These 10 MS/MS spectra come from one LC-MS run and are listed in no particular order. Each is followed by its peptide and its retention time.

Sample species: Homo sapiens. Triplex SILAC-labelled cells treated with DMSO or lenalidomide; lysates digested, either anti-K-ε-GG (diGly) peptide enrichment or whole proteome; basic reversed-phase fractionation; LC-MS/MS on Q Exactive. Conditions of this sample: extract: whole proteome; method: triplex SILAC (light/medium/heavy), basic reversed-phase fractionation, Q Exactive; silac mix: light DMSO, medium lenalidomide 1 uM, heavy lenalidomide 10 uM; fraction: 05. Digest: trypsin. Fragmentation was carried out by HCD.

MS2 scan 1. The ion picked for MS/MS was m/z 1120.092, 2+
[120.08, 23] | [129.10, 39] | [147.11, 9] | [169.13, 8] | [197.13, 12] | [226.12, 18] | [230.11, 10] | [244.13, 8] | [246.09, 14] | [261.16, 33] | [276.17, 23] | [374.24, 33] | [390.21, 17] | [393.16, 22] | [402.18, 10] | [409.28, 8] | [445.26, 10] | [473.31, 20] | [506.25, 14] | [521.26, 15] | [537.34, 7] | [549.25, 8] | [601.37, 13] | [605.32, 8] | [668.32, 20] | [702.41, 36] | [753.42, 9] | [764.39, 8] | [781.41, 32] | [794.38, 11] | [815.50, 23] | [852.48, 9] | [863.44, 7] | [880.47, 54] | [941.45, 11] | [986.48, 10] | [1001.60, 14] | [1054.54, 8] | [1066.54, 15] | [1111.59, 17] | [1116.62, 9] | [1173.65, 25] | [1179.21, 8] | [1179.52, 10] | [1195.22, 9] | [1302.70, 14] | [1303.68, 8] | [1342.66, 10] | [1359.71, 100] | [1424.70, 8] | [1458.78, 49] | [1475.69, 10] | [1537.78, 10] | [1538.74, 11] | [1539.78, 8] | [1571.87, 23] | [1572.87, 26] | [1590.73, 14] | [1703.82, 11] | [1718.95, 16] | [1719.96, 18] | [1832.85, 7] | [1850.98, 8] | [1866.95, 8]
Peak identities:
- 147.11: y1 +K
- 261.16: y2 +N
- 374.24: y3 +L
- 473.31: y4 +V
- 601.37: y5 +Q
- 702.41: y6 +T
- 815.50: y7 +I
- 1001.60: y9 +SV
- 1116.62: y10 +D
- 1173.65: y11 +G
- 1302.70: y12 +E
- 1359.71: y13 +G
- 1458.78: y14 +V
- 1571.87: y15 +L
- 1718.95: y16 +F
- 276.17: b2 +FK
- 390.21: b3 +N
- 521.26: b4 +M
- 668.32: b5 +F
- 781.41: b6 +L
- 880.47: b7 +V
- 1066.54: b9 +GE
- 1424.70: b13
- 1537.78: b14 +I
- 129.10: y1-18
- 244.13: y2-17
- 764.39: b6-17
- 863.44: b7-17
- 753.42: a6
- 852.48: a7
- 1111.59: prec-17(2+)
- 230.11: internal-TQ
- 246.09: internal-NM
- 393.16: internal-NMF
- 506.25: internal-NMFL
- 120.08: Imm-F
- 1572.87: y15 13C
- 1719.96: y16 13C
Proposed peptide: FKNMFLVGEGDSVITQVLNK (almost certain)
RT (min): 86.7

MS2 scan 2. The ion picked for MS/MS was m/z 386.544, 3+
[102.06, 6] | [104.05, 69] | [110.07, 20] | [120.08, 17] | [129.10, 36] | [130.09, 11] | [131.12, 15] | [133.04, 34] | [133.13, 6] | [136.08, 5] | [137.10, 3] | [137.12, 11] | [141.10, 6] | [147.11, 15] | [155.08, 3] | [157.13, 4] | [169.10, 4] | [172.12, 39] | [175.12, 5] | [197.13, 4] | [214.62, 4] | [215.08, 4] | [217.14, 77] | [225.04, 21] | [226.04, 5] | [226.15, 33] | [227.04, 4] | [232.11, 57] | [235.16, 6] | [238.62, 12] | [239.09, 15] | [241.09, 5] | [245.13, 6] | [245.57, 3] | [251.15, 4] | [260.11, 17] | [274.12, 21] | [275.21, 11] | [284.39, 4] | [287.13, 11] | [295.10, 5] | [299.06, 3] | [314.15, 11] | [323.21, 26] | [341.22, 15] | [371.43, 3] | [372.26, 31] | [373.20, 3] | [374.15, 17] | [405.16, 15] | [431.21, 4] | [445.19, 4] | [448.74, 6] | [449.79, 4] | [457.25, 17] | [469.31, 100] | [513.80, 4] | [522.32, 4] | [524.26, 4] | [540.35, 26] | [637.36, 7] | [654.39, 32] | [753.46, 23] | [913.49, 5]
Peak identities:
- 147.11: y1 +K
- 275.21: y2 +K
- 372.26: y3 +P
- 469.31: y4 +P
- 235.16: y4(2+)
- 540.35: y5 +A
- 654.39: y6 +N
- 753.46: y7 +V
- 913.49: y8 +C[+57.0215]
- 457.25: y8(2+)
- 513.80: y9(2+) +L
- 245.13: b2 +ML
- 405.16: b3 +C[+57.0215]
- 129.10: y1-18
- 130.09: y1-17
- 637.36: y6-17
- 448.74: y8-17(2+)
- 217.14: a2
- 141.10: internal-AP-28
- 169.10: internal-AP
- 226.15: internal-PK
- 232.11: internal-C[+57.0215]V-28
- 260.11: internal-C[+57.0215]V
- 274.12: internal-LC[+57.0215]
- 323.21: internal-PPK
- 374.15: internal-C[+57.0215]VN
- 445.19: internal-C[+57.0215]VNA
- 104.05: Imm-M
- 133.04: Imm-C(cam)
Proposed peptide: MLC[+57.0215]VNAPPKK (almost certain)
RT (min): 26.3

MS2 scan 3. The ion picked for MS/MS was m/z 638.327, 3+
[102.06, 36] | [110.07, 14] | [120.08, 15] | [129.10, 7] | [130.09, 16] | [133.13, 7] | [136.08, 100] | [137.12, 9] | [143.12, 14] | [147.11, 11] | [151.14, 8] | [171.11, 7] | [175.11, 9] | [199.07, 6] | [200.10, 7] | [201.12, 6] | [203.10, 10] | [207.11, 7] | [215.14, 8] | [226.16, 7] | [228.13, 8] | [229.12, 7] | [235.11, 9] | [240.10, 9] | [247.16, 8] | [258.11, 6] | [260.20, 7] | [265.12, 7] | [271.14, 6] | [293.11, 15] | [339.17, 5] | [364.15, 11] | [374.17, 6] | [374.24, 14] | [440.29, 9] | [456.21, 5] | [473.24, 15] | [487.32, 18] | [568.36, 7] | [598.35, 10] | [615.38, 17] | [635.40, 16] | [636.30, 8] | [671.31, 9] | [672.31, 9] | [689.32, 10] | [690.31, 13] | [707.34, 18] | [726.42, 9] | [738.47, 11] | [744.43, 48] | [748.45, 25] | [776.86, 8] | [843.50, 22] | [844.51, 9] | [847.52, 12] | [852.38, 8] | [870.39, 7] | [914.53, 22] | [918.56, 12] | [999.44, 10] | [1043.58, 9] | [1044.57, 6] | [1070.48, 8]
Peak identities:
- 147.11: y1 +K
- 260.20: y2 +I
- 374.24: y3 +N
- 487.32: y4 +L
- 615.38: y5 +Q
- 744.43: y6 +E
- 843.50: y7 +V
- 914.53: y8 +A
- 1043.58: y9 +E
- 203.10: b2 +TT
- 374.17: b4 +GN
- 473.24: b5 +V
- 636.30: b6 +Y
- 707.34: b7 +A
- 870.39: b8 +Y
- 999.44: b9 +E
- 1070.48: b10 +A
- 129.10: y1-18
- 130.09: y1-17
- 598.35: y5-17
- 456.21: b5-17
- 689.32: b7-18
- 690.31: b7-17
- 852.38: b8-18
- 175.11: a2
- 143.12: internal-AV-28
- 171.11: internal-AV
- 201.12: internal-VE-28
- 207.11: internal-YA-28
- 228.13: internal-LN
- 229.12: internal-VE
- 235.11: internal-YA
- 240.10: internal-EQ-18
- 258.11: internal-EQ
- 265.12: internal-YE-28
- 271.14: internal-GNV
- 293.11: internal-YE
- 364.15: internal-AYE
- 102.06: Imm-E
- 136.08: Imm-Y
Proposed peptide: TTGNVYAYEAVEQLNIK (almost certain)
RT (min): 71.2

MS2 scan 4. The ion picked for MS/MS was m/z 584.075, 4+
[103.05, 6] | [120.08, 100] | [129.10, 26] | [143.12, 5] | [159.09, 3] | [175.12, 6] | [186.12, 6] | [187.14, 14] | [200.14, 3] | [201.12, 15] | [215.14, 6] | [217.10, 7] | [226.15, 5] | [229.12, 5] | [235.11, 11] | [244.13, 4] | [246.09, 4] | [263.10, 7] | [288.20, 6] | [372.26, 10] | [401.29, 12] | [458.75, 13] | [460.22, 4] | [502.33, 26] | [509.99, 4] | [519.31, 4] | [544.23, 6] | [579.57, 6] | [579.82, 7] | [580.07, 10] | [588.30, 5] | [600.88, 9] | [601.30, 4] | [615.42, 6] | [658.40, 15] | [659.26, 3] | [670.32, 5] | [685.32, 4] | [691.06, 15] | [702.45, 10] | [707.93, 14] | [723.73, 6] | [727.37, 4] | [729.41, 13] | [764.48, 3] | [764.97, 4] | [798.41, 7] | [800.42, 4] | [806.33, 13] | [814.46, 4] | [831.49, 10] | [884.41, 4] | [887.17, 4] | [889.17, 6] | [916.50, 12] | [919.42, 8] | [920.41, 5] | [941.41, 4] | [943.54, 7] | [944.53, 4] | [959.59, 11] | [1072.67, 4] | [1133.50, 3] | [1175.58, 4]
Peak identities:
- 175.12: y1 +R
- 288.20: y2 +L
- 401.29: y3 +L
- 502.33: y4 +T
- 615.42: y5 +L
- 702.45: y6 +S
- 831.49: y7 +E
- 959.59: y8 +K
- 1072.67: y9 +I
- 600.88: y10(2+) +K
- 658.40: y11(2+) +D
- 707.93: y12(2+) +V
- 764.48: y13(2+) +L
- 509.99: y13(3+)
- 943.54: y16(2+) +NED
- 691.06: y18(3+) +GK
- 729.41: y19(3+) +D
- 263.10: b2 +FD
- 806.33: b7
- 919.42: b8 +L
- 460.22: b8(2+)
- 1133.50: b10 +VD
- 814.46: y7-17
- 235.11: a2
- 579.57: prec-18(4+)
- 579.82: prec-17(4+)
- 186.12: internal-GK
- 187.14: internal-LT-28
- 201.12: internal-SL
- 215.14: internal-LT
- 229.12: internal-DL
- 244.13: internal-DK
- 120.08: Imm-F
- 580.07: prec-17(4+) 13C
- 764.97: y13(2+) 13C
Proposed peptide: FDGKNEDLVDKIKESLTLLR (almost certain)
RT (min): 86.7

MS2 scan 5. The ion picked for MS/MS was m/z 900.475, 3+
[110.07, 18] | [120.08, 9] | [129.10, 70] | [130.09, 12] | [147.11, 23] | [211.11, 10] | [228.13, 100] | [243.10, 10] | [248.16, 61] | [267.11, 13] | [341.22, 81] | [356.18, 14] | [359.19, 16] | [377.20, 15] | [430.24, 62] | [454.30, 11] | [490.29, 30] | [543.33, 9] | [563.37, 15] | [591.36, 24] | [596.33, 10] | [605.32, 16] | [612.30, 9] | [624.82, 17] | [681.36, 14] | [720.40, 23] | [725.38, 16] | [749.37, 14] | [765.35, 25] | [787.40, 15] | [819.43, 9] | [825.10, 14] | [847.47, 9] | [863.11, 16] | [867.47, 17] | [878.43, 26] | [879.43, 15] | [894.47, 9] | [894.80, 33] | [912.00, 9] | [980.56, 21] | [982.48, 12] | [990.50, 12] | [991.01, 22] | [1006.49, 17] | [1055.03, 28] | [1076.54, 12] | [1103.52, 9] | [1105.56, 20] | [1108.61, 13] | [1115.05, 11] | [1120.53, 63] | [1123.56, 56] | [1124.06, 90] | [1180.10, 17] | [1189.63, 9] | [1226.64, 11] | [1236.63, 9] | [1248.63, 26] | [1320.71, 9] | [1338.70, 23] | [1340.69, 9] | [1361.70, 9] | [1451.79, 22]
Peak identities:
- 147.11: y1 +K
- 248.16: y2 +T
- 377.20: y3 +E
- 490.29: y4 +L
- 765.35: y6 +C[+57.0215]D
- 878.43: y7 +L
- 1006.49: y8 +Q
- 1120.53: y9 +N
- 1248.63: y10 +K
- 624.82: y10(2+)
- 1361.70: y11 +I
- 681.36: y11(2+)
- 990.50: y16(2+)
- 1055.03: y17(2+) +E
- 1123.56: y18(2+) +H
- 1180.10: y19(2+) +L
- 1236.63: y20(2+) +L
- 228.13: b2 +LN
- 341.22: b3 +L
- 454.30: b4 +L
- 591.36: b5 +H
- 720.40: b6 +E
- 867.47: b7 +F
- 980.56: b8 +L
- 1108.61: b9 +Q
- 1338.70: b11 +TE
- 1451.79: b12 +I
- 847.47: b14(2+) +KN
- 1105.56: b18(2+)
- 1226.64: b20(2+) +LE
- 129.10: y1-18
- 130.09: y1-17
- 359.19: y3-18
- 787.40: y13-18(2+)
- 1115.05: y18-17(2+)
- 211.11: b2-17
- 596.33: b10-18(2+)
- 1320.71: b11-18
- 563.37: a5
- 894.47: prec-18(3+)
- 894.80: prec-17(3+)
- 267.11: internal-HE
- 110.07: Imm-H
- 120.08: Imm-F
- 991.01: y16(2+) 13C
- 1124.06: y18(2+) 13C
Proposed peptide: LNLLHEFLQTEIKNQLC[+57.0215]DLETK (almost certain)
RT (min): 90.2

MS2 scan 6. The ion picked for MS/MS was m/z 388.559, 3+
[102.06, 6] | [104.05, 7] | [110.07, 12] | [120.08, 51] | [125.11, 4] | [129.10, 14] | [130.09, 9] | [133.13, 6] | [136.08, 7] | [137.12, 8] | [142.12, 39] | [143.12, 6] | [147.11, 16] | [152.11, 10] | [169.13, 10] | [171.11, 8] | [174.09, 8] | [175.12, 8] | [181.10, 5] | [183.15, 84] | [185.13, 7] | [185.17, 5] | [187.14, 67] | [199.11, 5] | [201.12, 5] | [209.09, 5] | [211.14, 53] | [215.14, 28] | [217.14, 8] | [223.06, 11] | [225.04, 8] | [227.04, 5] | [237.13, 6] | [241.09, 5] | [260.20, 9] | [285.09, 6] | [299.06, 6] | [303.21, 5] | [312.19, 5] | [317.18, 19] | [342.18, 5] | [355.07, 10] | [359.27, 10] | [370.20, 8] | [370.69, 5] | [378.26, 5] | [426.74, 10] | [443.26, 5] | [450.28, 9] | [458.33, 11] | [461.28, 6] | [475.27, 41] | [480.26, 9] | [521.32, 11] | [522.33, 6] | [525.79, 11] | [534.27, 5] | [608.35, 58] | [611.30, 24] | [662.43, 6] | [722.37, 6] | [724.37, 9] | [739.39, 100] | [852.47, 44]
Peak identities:
- 147.11: y1 +K
- 303.21: y2 +R
- 450.28: y3 +F
- 521.32: y4 +A
- 608.35: y5 +S
- 739.39: y6 +M
- 370.20: y6(2+)
- 852.47: y7 +L
- 426.74: y7(2+)
- 475.27: y8(2+) +P
- 317.18: y8(3+)
- 525.79: y9(2+) +T
- 215.14: b2 +IT
- 312.19: b3 +P
- 129.10: y1-18
- 130.09: y1-17
- 722.37: y6-17
- 187.14: a2
- 171.11: internal-TP-28
- 181.10: internal-TP-18
- 183.15: internal-PL-28
- 199.11: internal-TP
- 211.14: internal-PL
- 342.18: internal-PLM
- 104.05: Imm-M
- 120.08: Imm-F
Proposed peptide: ITPLMSAFRK (almost certain)
RT (min): 49.5

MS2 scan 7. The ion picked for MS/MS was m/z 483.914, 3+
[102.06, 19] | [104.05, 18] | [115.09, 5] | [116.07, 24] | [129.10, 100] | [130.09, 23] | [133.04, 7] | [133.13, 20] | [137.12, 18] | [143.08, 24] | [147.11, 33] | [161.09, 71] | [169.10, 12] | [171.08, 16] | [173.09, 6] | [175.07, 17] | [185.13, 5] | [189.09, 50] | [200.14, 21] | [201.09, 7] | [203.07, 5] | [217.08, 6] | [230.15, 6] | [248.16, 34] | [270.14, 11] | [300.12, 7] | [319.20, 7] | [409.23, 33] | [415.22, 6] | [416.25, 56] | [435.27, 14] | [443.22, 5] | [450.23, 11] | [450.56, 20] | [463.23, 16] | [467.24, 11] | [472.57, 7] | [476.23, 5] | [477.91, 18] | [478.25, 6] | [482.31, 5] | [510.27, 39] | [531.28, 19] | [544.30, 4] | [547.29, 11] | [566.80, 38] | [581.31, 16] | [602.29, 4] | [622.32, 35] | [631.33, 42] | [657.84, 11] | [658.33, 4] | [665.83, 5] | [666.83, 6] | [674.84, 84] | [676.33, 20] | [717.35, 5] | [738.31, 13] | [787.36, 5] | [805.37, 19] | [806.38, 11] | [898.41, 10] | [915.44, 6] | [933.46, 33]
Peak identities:
- 147.11: y1 +K
- 248.16: y2 +T
- 319.20: y3 +A
- 416.25: y4 +P
- 547.29: y5 +M
- 676.33: y6 +E
- 805.37: y7 +E
- 933.46: y8 +K
- 467.24: y8(2+)
- 531.28: y9(2+) +K
- 566.80: y10(2+) +A
- 631.33: y11(2+) +E
- 674.84: y12(2+) +S
- 450.23: y12(3+)
- 189.09: b2 +TS
- 129.10: y1-18
- 130.09: y1-17
- 230.15: y2-18
- 116.07: y2-17(2+)
- 658.33: y6-18
- 787.36: y7-18
- 622.32: y11-18(2+)
- 665.83: y12-18(2+)
- 171.08: b2-18
- 300.12: b3-18
- 443.22: b8-18(2+)
- 161.09: a2
- 477.91: prec-18(3+)
- 169.10: internal-PA
- 173.09: internal-AT
- 200.14: internal-AK
- 201.09: internal-EA
- 217.08: internal-SE
- 270.14: internal-PAT
- 102.06: Imm-E
- 104.05: Imm-M
Proposed peptide: TSEAKKEEMPATK (almost certain)
RT (min): 13.6

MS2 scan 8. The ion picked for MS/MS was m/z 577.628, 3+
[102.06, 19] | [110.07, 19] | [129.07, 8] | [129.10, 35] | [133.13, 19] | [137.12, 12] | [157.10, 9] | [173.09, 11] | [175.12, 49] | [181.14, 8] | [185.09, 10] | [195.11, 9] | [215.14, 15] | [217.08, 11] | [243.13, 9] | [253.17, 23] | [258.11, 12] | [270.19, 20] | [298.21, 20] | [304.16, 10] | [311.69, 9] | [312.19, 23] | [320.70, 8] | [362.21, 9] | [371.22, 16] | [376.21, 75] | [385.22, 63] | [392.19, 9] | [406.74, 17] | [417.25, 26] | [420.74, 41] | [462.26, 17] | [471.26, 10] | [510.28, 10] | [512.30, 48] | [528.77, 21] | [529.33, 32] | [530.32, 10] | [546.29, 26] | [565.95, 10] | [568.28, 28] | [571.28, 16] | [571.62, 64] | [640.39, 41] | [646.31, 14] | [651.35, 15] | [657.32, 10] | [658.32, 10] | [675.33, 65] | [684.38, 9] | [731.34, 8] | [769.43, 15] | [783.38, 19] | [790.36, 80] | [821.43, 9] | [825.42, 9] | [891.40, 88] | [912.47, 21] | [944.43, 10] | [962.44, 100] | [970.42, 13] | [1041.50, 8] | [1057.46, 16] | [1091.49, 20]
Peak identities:
- 175.12: y1 +R
- 304.16: y2 +E
- 417.25: y3 +L
- 546.29: y4 +E
- 675.33: y5 +E
- 790.36: y6 +D
- 891.40: y7 +T
- 962.44: y8 +A
- 1091.49: y9 +E
- 731.34: y13(2+)
- 270.19: b2 +LR
- 512.30: b5 +AGN
- 640.39: b6 +K
- 320.70: b6(2+)
- 769.43: b7 +E
- 385.22: b7(2+)
- 420.74: b8(2+) +A
- 471.26: b9(2+) +T
- 528.77: b10(2+) +D
- 657.32: y5-18
- 944.43: y8-18
- 253.17: b2-17
- 311.69: b6-18(2+)
- 312.19: b6-17(2+)
- 376.21: b7-18(2+)
- 462.26: b9-18(2+)
- 571.62: prec-18(3+)
- 129.07: internal-AG
- 173.09: internal-AT
- 215.14: internal-EL-28
- 217.08: internal-TD
- 243.13: internal-EL
- 102.06: Imm-E
Proposed peptide: LRAGNKEATDEELER (almost certain)
RT (min): 19.1

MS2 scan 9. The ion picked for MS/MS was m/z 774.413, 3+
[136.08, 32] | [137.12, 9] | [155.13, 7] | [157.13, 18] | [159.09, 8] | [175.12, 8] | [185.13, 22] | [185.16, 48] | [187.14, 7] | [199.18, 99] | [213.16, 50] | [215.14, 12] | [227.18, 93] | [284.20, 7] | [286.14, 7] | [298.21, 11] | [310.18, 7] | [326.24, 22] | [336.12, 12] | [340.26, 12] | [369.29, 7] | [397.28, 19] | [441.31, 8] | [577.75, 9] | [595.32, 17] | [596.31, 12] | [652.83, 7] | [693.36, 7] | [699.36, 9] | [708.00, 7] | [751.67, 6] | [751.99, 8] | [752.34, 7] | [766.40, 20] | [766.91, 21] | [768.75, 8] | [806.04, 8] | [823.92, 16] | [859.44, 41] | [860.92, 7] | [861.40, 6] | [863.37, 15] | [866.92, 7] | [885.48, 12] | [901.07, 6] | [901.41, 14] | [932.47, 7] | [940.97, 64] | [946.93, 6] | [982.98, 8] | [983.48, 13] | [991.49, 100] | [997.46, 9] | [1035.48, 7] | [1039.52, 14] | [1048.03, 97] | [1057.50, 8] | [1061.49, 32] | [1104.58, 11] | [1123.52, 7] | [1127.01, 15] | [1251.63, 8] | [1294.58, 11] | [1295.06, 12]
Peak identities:
- 175.12: y1 +R
- 595.32: y4 +EKY
- 1035.48: y8
- 652.83: y10(2+) +LR
- 766.40: y12(2+) +NI
- 823.92: y13(2+) +D
- 859.44: y14(2+) +A
- 940.97: y15(2+) +Y
- 991.49: y16(2+) +T
- 1048.03: y17(2+) +L
- 1104.58: y18(2+) +L
- 227.18: b2 +LL
- 340.26: b3 +L
- 441.31: b4 +T
- 982.98: y16-17(2+)
- 1039.52: y17-17(2+)
- 199.18: a2
- 768.75: prec-17(3+)
- 187.14: internal-LT-28
- 215.14: internal-LT
- 136.08: Imm-Y
- 766.91: y12(2+) 13C
- 983.48: y16-17(2+) 13C
Proposed peptide: LLLTYADNILRNPNDEKYR (almost certain)
RT (min): 67.1

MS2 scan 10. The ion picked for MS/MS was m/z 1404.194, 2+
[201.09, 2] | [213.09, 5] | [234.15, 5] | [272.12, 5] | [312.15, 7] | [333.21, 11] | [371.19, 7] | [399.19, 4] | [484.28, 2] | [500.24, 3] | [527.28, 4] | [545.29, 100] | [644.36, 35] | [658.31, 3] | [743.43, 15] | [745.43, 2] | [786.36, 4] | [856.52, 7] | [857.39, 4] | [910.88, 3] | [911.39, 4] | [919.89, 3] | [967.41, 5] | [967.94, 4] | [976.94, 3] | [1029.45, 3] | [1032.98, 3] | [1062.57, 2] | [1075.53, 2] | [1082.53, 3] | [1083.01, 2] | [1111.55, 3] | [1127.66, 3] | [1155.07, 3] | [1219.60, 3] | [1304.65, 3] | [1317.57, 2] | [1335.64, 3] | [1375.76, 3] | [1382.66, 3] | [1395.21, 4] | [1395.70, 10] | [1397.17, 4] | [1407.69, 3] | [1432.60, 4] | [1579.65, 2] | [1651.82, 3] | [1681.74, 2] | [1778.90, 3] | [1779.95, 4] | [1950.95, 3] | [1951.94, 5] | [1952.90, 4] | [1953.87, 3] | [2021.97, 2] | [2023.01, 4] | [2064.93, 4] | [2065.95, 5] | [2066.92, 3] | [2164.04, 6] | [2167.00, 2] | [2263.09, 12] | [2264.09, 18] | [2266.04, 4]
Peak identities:
- 234.15: y2 +SK
- 333.21: y3 +V
- 545.29: y5 +PD
- 644.36: y6 +V
- 743.43: y7 +V
- 856.52: y8 +I
- 1127.66: y11 +GTL
- 1375.76: y13 +FT
- 1778.90: y16 +KC[+57.0215]D
- 1950.95: y18 +GD
- 1075.53: y20(2+) +QA
- 201.09: b2 +AE
- 272.12: b3 +A
- 371.19: b4 +V
- 500.24: b5 +E
- 658.31: b7 +SA
- 786.36: b8 +Q
- 857.39: b9 +A
- 1029.45: b11 +GD
- 1317.57: b13 +KC[+57.0215]
- 1432.60: b14 +D
- 1579.65: b15 +F
- 919.89: b18(2+) +TGT
- 2064.93: b20 +LI
- 1032.98: b20(2+)
- 2164.04: b21 +V
- 1082.53: b21(2+)
- 2263.09: b22 +V
- 527.28: y5-18
- 910.88: b18-18(2+)
- 911.39: b18-17(2+)
- 967.94: b19-17(2+)
- 1395.21: prec-18(2+)
- 1395.70: prec-17(2+)
- 213.09: internal-PD
- 312.15: internal-VPD
- 399.19: internal-PDVS
- 2264.09: b22 13C
Proposed peptide: AEAVESAQAGDKC[+57.0215]DFTGTLIVVPDVSK (almost certain)
RT (min): 69.9